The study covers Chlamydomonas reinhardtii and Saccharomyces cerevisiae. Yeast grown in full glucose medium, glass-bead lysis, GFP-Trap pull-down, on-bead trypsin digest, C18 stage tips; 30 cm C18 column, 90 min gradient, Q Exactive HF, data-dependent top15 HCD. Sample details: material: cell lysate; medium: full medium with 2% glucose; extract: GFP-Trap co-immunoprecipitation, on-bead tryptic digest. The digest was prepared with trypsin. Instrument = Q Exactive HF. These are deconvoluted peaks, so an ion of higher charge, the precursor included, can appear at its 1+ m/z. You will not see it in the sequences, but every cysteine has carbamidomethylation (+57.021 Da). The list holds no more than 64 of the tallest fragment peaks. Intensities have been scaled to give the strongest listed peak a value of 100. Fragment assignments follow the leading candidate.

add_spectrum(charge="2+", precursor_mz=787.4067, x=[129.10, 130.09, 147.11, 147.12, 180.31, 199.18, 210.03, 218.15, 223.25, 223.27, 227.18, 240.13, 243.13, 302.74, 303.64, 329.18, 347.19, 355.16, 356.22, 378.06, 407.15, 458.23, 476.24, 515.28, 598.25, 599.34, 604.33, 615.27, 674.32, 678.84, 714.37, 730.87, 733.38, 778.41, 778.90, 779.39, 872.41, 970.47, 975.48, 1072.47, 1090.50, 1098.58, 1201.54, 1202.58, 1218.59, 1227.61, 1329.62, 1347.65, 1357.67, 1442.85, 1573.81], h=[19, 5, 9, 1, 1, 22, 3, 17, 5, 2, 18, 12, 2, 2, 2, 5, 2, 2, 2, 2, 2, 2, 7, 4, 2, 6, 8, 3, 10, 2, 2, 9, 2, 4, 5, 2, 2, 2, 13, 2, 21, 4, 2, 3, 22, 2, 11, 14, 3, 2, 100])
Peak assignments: 129.10 (y1-H2O) | 130.09 (y1-NH3) | 147.11 (y1) | 199.18 (a2) | 218.15 (y2) | 227.18 (b2) | 243.13 (int(LE)) | 329.18 (y3-H2O) | 347.19 (y3) | 356.22 (b3) | 458.23 (y4-H2O) | 476.24 (y4) | 599.34 (b5) | 604.33 (y5) | 674.32 (y11(2+)) | 678.84 (b11(2+)) | 730.87 (y12(2+)) | 733.38 (y6) | 778.41 (parent-H2O(2+)) | 778.90 (parent-NH3(2+)) | 970.47 (b8) | 975.48 (y8) | 1072.47 (y9-H2O) | 1090.50 (y9) | 1098.58 (b9) | 1218.59 (y10) | 1227.61 (b10) | 1329.62 (y11-H2O) | 1347.65 (y11) | 1573.81 (parent)
Top candidate: LLEKDNQEKEEAK, confident, 99%
Precursor error: -0.4 ppm | Share of listed intensity explained: 86% | Bond coverage: 11 of 12 | Source protein: Acyl-CoA desaturase 1 (OLE1, P21147) | Protein positions: 80-92 | Organism: Saccharomyces cerevisiae | Measured neutral mass: 1572.799 Da | Order taken from the database: N6-Q7